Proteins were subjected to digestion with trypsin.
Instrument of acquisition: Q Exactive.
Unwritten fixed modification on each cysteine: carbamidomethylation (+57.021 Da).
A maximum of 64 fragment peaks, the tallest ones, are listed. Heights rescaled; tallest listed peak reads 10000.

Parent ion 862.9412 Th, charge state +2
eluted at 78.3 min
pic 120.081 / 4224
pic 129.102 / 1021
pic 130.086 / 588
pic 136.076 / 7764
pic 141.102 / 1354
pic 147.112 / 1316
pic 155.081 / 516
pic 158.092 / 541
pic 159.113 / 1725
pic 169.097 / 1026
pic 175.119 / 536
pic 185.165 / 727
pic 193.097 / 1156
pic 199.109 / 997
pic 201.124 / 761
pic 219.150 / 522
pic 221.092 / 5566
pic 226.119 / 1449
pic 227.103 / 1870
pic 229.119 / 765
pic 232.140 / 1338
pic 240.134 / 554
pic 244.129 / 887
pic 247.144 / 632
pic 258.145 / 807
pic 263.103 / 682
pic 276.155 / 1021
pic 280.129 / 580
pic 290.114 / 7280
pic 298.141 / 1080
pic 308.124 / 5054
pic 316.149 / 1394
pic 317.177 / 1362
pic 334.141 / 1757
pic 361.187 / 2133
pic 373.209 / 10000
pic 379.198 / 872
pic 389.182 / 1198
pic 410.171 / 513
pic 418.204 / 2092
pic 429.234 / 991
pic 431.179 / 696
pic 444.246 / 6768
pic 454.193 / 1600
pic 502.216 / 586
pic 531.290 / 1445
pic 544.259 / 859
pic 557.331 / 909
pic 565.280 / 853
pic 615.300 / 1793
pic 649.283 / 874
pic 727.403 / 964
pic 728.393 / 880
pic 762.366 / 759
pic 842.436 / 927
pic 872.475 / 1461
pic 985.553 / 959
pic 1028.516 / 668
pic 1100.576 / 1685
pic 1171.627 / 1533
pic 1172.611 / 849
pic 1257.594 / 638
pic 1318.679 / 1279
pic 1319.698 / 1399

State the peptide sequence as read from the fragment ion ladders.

The precursor ion (m/z 862.9412, charge 2+) has a neutral mass of 1723.868 Da.

y series | from C-terminus | start H2O + H+ (19.018):
y1 147.112: +128.094 = K
y2 276.155: +129.043 = E
y3 373.209: +97.054 = P
y4 444.246: +71.037 = A
y5 557.331: +113.085 = L/I
y 872.475: +315.144 = an unassigned stretch
y 985.553: +113.078 = L/I
y 1100.576: +115.023 = D
y 1171.627: +71.051 = A
y 1318.679: +147.052 = F
From the end of the y ladder to the whole peptide (MH+): 406.20 = an unassigned stretch

Here is the b series, read from the N-terminus and starting from a proton (1.007):
b2 221.092: +220.085 = possibly G + Y
b3 308.124: +87.032 = S

From b 308.124, y 1318.679 and the neutral mass: 99.08 = V

Combined: {220.085}SVFADL{315.144}LAPEK. These steps give only the mass of each gap. I and L are not distinguished.

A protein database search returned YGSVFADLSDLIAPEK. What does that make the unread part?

The gap of 220.085 is YG, calculated 220.085.
The gap of 315.144 is SDL, calculated 315.143.
The whole peptide comes to 1723.867 Da, against 1723.868 measured.

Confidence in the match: 99%
Peak labels:
120.081  F immonium
129.102  y1-H2O+
130.086  y1-NH3+
136.076  Y immonium
141.102  int(AP-CO)
147.112  y1+
169.097  int(AP)
193.097  a2+
199.109  int(PE-CO)
201.124  int(LS)
219.150  int(VF-CO)
221.092  b2+
226.119  int(GSV-H2O)
227.103  int(PE)
229.119  int(DL)
244.129  int(GSV)
247.144  int(VF)
258.145  y2-H2O+
276.155  y2+
280.129  a3+
290.114  b3-H2O+
298.141  int(APE)
308.124  b3+
316.149  int(DLS)
334.141  int(FAD)
373.209  y3+
389.182  b4-H2O+
429.234  int(LSDL)
431.179  int(DLSD)
444.246  y4+
557.331  y5+
872.475  y8+
985.553  y9+
1100.576  y10+
1171.627  y11+
1318.679  y12+